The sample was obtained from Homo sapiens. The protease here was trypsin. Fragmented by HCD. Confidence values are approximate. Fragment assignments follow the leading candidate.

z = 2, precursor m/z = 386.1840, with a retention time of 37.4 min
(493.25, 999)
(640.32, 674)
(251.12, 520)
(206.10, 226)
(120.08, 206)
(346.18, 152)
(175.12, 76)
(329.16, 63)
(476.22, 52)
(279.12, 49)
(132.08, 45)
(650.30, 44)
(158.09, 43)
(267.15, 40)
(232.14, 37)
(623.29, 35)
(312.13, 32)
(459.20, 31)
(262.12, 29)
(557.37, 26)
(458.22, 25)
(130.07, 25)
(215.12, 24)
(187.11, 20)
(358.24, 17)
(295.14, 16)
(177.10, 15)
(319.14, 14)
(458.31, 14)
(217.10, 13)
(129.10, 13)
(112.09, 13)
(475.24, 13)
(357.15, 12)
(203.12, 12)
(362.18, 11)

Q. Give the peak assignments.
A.
175.12	y1
232.14	y2
346.18	y3
493.25	y4
640.32	y5
279.12	b2
158.09	y1-NH3
215.12	y2-NH3
329.16	y3-NH3
475.24	y4-H2O
476.22	y4-NH3
623.29	y5-NH3
251.12	a2
262.12	internal FN
267.15	internal FF-CO
295.14	internal FF
319.14	internal FNG
112.09	imm(R-NH3)
120.08	imm(F)

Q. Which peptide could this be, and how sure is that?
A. MFFNGR
Estimated confidence: high, 99%

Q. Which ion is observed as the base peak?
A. Assignment for m/z 493.25: y4, i.e. the last 4 residues (FNGR), charge 1+.